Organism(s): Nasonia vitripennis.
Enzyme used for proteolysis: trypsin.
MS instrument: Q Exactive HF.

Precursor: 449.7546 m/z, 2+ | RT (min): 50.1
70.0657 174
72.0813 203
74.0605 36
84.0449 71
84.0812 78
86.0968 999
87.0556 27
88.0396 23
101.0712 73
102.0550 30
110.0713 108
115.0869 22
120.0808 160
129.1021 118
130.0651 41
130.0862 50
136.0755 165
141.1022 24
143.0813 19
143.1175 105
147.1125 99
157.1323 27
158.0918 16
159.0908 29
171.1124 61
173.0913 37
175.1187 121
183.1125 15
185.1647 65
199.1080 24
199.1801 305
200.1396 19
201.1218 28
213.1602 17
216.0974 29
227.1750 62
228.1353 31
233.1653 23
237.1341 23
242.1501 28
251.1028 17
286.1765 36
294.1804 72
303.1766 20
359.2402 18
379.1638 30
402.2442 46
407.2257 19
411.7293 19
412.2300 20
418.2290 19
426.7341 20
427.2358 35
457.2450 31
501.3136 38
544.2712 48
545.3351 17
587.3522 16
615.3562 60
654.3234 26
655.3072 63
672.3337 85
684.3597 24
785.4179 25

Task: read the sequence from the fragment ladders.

Precursor at m/z 449.7546 and 2+, hence neutral mass 897.495 Da.

y-ion ladder, read starting at the C-terminus, from H2O plus a proton (19.018):
y1 147.1125: +128.0947 = K
y2 294.1804: +147.0679 = F
y3 457.2450: +163.0646 = Y
y4 544.2712: +87.0262 = S
y5 672.3337: +128.0625 = Q
y6 785.4179: +113.0842 = L/I
MH+ exceeds the last y ion by 113.08, corresponding to L/I

Answer: the peptide is LLQSYFK, with calculated mass 897.496 Da. The ladders do not distinguish L from I.

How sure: 99%
Peak labels: 84.0449 -> imm Q-NH3; 84.0812 -> imm K-NH3; 86.0968 -> imm L/I; 101.0712 -> imm Q; 120.0808 -> imm F; 129.1021 -> y1-H2O; 130.0862 -> y1-NH3; 136.0755 -> imm Y; 147.1125 -> y1; 199.1801 -> a2; 216.0974 -> internal QS; 227.1750 -> b2; 242.1501 -> internal LQ; 251.1028 -> internal SY; 294.1804 -> y2; 457.2450 -> y3; 544.2712 -> y4; 654.3234 -> y5-H2O; 655.3072 -> y5-NH3; 672.3337 -> y5; 785.4179 -> y6